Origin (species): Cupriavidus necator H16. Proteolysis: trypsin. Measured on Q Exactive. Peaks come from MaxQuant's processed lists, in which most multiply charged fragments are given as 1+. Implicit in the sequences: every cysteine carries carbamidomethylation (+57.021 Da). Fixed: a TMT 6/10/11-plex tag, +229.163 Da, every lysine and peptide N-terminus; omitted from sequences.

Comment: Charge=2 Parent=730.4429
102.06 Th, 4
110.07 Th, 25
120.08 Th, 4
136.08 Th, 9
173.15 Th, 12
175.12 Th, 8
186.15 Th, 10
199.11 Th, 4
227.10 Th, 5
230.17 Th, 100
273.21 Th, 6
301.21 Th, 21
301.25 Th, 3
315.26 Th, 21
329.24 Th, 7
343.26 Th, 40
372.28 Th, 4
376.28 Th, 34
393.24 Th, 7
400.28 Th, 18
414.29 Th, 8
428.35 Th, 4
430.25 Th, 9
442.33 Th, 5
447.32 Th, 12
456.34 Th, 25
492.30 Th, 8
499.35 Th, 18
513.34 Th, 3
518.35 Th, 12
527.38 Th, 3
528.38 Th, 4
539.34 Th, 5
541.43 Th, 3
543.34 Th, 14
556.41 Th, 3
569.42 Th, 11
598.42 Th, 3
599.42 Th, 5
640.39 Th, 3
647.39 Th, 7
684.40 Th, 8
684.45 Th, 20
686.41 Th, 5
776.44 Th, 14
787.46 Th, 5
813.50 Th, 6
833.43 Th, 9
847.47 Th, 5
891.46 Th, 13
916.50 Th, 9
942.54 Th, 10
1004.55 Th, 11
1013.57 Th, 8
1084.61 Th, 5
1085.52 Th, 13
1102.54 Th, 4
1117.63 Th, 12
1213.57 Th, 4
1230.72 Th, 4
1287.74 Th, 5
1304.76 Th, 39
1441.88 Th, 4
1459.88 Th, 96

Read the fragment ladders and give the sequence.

Precursor record: m/z 730.4429 | charge 2+ | neutral mass 1458.871 Da.

From a start of water plus a proton (19.018), the y ions read from the C-terminal end:
y1 376.28: +357.26 = K(+229.16)
y2 447.32: +71.04 = A
y3 518.35: +71.03 = A
y4 647.39: +129.04 = E
y5 776.44: +129.05 = E
y6 891.46: +115.02 = D
y7 1004.55: +113.09 = L/I
y8 1117.63: +113.08 = L/I
From the last y ion up to MH+: 342.25 = L/I with the terminal +229.16

b series, N-terminal residue first, counted from a proton (1.007):
b1 343.26: +342.25 = L/I with the terminal +229.16
b2 456.34: +113.08 = L/I
b3 569.42: +113.08 = L/I
b4 684.45: +115.03 = D
b5 813.50: +129.05 = E
b6 942.54: +129.04 = E
b7 1013.57: +71.03 = A
b8 1084.61: +71.04 = A
Subtract the last b ion from the whole peptide (MH+, less water): 357.26 = K(+229.16)

Matched to LLIDEEAAK, 1458.870 Da calc. Caveat: nothing in these steps tells L from I.

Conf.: near certain
Labelled peaks: E immonium (102.06) | tag ion (230.17) | a1 (315.26) | b1 (343.26) | y1 (376.28) | a2 (428.35) | y2 (447.32) | b2 (456.34) | y3 (518.35) | a3 (541.43) | b3 (569.42) | y4 (647.39) | b4 (684.45) | y5 (776.44) | b5 (813.50) | y6 (891.46) | b6 (942.54) | y7 (1004.55) | b7 (1013.57) | b8 (1084.61) | y8 (1117.63) | precursor (1459.88)